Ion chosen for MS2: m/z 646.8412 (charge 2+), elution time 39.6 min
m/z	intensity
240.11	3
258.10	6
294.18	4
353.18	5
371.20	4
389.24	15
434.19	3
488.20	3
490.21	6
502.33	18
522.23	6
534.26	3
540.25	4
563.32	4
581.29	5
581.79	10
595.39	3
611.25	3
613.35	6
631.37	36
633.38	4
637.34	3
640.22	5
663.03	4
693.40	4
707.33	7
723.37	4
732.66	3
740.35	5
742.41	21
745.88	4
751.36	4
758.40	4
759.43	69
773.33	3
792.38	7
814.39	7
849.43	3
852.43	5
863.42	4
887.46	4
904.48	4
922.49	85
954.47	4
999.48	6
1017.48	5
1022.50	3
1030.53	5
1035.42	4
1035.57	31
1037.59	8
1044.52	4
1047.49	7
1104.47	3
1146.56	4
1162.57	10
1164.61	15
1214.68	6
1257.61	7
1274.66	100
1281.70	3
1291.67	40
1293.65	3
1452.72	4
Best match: QEIYQELTRL (prob. 99%)
Elemental formula: C57H93N15O19; Calculated mass: 1291.6772 Da; Precursor error: -7.2 ppm; Cleavages seen: 8 of 9; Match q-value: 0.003; Neutral mass: 1291.668 Da
Peak identities:
y7+	922.49
y6+	759.43
y5+	631.37
y8+	1035.57
y6-NH3+	742.41
y4+	502.33
y9+	1164.61
y3+	389.24
b2+	258.10
y5-H2O+	613.35
b9++	581.29
b3-H2O+	353.18
y7-H2O+	904.48
b3+	371.20
b6-H2O+	773.33
b4+	534.26

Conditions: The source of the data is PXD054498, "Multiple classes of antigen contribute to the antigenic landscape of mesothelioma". The sample was prepared from Homo sapiens. The sample: material: pleural effusion cells; clinical group: epithelioid malignant pleural mesothelioma; extract: HLA class I peptides (W6/32 immunoprecipitation). The peptides under study were measured in the absence of a protease digestion step. Mass spectrometer used: Bruker Daltonics timsTOF series.